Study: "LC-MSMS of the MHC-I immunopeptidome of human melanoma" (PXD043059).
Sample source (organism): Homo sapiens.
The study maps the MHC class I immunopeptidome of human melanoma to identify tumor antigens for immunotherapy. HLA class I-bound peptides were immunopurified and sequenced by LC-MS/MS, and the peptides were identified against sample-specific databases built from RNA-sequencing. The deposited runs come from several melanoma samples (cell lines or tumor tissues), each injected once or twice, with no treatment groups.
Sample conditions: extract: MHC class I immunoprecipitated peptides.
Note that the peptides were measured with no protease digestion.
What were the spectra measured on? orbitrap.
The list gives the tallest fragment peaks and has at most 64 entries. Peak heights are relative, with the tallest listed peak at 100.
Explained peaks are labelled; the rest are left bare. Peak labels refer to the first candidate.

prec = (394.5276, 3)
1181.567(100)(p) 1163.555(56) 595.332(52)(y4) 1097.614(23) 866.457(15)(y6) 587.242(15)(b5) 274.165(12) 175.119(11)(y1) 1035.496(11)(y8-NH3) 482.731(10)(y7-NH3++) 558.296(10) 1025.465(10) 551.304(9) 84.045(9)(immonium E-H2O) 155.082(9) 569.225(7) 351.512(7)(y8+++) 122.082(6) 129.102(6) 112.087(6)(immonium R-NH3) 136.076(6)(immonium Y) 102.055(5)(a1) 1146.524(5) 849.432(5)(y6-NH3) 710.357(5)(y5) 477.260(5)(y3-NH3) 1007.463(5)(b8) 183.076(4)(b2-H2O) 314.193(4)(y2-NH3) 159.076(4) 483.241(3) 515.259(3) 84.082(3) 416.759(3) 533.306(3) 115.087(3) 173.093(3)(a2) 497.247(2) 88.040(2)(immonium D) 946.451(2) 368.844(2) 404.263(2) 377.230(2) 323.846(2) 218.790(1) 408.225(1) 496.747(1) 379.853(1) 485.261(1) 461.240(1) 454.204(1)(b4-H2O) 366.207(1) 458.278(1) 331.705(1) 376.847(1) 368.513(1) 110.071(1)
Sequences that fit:
1. EADRDTYRR [near certain]
Monoisotopic mass: 1180.5585 Da; Share of listed intensity explained: 59%; Bond coverage: 5 of 8; Observed mass: 1180.561 Da; Residues whose order the peaks leave open: A2-D3, T6-R8